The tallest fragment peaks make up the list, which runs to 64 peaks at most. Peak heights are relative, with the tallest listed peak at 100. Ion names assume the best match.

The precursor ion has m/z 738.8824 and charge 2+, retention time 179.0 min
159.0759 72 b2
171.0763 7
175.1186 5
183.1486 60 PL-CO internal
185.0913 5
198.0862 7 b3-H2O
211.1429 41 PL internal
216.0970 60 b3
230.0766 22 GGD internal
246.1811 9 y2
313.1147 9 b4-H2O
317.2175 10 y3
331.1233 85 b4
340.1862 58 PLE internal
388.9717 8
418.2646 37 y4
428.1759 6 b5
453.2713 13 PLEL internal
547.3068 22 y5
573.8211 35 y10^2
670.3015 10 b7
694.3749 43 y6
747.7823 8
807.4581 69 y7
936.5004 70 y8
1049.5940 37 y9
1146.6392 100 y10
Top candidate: TGGDPLELFETAVK
Certainty: likely
Close rivals: TGGDPIELFETAVK - long shot
Precursor neutral mass: 1475.750 Da

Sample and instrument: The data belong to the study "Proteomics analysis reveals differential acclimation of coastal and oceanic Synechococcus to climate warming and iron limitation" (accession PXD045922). Digestion was done with trypsin. The measurements were made on Q Exactive.